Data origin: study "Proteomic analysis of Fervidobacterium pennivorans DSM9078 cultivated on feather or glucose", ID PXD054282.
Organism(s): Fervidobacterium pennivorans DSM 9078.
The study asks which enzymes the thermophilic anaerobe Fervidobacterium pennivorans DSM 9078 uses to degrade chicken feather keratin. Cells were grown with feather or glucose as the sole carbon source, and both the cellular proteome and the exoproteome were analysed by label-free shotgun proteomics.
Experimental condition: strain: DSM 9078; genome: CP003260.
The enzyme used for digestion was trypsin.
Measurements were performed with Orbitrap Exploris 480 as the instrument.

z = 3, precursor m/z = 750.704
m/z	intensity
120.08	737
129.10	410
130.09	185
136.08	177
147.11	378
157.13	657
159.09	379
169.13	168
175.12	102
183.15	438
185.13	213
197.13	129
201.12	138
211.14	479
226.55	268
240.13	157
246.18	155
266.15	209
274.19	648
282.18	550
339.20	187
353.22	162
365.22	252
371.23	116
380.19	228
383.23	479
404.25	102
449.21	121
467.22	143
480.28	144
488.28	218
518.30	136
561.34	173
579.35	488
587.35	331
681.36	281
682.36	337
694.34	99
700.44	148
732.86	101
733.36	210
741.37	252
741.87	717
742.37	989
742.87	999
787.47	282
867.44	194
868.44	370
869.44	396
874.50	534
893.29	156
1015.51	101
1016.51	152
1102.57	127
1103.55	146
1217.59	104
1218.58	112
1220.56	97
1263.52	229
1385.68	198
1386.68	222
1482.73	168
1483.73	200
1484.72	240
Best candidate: EKLPDC(+57.02)EFEDISSLVVDVR, probability 99%
Modifications: carbamidomethylation on C6 | Molecular formula: C97H156N24O35S | Calculated mass: 2249.0886 Da | Organism: Fervidobacterium pennivorans | Neutral mass: 2249.090 Da
Matched peaks:
120.08	737	imm. F
129.10	410	unassigned
130.09	185	unassigned
136.08	177	unassigned
147.11	378	unassigned
157.13	657	unassigned
159.09	379	unassigned
169.13	168	unassigned
175.12	102	y(1)
183.15	438	unassigned
185.13	213	unassigned
197.13	129	unassigned
201.12	138	unassigned
211.14	479	unassigned
226.55	268	unassigned
240.13	157	b(2)-H2O
246.18	155	unassigned
266.15	209	unassigned
274.19	648	y(2)
282.18	550	unassigned
339.20	187	unassigned
353.22	162	b(3)-H2O
365.22	252	unassigned
371.23	116	b(3)
380.19	228	unassigned
383.23	479	unassigned
404.25	102	unassigned
449.21	121	unassigned
467.22	143	unassigned
480.28	144	unassigned
488.28	218	y(4)
518.30	136	unassigned
561.34	173	unassigned
579.35	488	unassigned
587.35	331	y(5)
681.36	281	y(12)-NH3(2+)
682.36	337	unassigned
694.34	99	unassigned
700.44	148	y(6)
732.86	101	unassigned
733.36	210	unassigned
741.37	252	unassigned
741.87	717	unassigned
742.37	989	unassigned
742.87	999	unassigned
787.47	282	y(7)
867.44	194	unassigned
868.44	370	unassigned
869.44	396	unassigned
874.50	534	y(8)
893.29	156	unassigned
1015.51	101	unassigned
1016.51	152	unassigned
1102.57	127	unassigned
1103.55	146	unassigned
1217.59	104	unassigned
1218.58	112	unassigned
1220.56	97	unassigned
1263.52	229	b(10)
1385.68	198	unassigned
1386.68	222	unassigned
1482.73	168	unassigned
1483.73	200	unassigned
1484.72	240	unassigned